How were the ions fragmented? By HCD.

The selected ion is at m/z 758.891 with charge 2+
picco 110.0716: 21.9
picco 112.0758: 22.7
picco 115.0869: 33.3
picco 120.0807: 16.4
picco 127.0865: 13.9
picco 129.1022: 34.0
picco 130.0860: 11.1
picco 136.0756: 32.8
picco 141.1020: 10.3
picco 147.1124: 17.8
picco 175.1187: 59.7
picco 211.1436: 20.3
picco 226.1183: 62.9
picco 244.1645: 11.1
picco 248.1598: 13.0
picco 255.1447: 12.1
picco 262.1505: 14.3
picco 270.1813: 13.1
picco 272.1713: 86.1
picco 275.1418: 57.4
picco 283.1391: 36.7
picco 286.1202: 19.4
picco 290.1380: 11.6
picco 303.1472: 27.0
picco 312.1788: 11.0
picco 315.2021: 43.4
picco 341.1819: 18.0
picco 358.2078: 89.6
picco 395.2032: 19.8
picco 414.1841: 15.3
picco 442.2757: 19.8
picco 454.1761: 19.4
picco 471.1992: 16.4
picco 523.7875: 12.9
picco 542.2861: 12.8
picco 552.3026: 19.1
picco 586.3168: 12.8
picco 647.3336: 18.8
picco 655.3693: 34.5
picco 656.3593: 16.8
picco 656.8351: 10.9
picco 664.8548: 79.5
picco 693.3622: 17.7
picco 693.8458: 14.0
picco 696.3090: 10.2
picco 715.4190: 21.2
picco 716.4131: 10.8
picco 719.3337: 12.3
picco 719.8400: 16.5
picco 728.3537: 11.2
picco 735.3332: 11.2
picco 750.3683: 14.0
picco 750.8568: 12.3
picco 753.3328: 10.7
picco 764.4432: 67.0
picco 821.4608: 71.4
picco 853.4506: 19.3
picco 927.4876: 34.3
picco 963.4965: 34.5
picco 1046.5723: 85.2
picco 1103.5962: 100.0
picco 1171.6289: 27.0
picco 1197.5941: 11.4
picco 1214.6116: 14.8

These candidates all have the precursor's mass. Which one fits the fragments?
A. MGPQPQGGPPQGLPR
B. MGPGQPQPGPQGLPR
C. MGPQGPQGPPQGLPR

C, namely MGPQGPQGPPQGLPR.

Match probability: 99%
Fragment ions:
175.12: y_1
272.17: y_2
442.28: y_4
764.44: y_7
821.46: y_8
1046.57: y_10
523.79: y_10(2+)
1103.60: y_11
552.30: y_11(2+)
664.85: y_13(2+)
693.36: y_14(2+)
286.12: b_3
414.18: b_4
471.20: b_5
696.31: b_7
753.33: b_8
255.14: y_2-17
1214.61: y_12-17
454.18: b_5-17
735.33: b_8-18
750.37: p-17(2+)
211.14: int. LP
226.12: int. PQ
283.14: int. GPQ